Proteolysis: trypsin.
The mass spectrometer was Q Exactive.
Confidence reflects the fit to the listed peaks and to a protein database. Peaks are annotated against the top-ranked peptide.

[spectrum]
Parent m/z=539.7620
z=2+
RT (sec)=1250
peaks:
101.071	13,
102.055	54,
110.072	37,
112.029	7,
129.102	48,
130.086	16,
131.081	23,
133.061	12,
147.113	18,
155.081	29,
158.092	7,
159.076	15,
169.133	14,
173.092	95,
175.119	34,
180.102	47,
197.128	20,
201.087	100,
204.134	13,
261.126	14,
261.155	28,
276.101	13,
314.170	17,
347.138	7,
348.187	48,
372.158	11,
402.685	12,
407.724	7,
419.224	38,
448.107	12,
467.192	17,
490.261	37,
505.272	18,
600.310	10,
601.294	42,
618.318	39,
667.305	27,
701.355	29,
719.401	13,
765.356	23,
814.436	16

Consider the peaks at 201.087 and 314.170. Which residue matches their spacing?
The spacing of 113.083 matches leucine or isoleucine (L/I), whose residue mass is 113.084.

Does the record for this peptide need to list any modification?
Reportable modification: yes; oxidation on M4.

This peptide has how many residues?
11 residues in total.

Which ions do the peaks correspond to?
y1 (147.113); y2 (204.134); y3 (261.155); y4 (348.187); y5 (419.224); y6 (490.261); y7 (618.318); y8 (765.356); b2 (201.087); b3 (314.170); y1-H2O (129.102); y1-NH3 (130.086); y7-H2O (600.310); y7-NH3 (601.294); y8-CH4SO (701.355); y9-CH4SO (814.436); a2 (173.092); int. AS-CO (131.081); int. AS (159.076); int. LM(+15.99) (261.126); int. M(+15.99)Q (276.101); int. M(+15.99)QA (347.138); immonium Q (101.071); immonium E (102.055)

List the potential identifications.
1. AELM(+15.99)QAASGGK (confidence 0.99)

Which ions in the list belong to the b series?
b2 and b3.

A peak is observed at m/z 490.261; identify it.
mz=490.261; ion=y6; description=the last 6 residues (AASGGK), charge 1+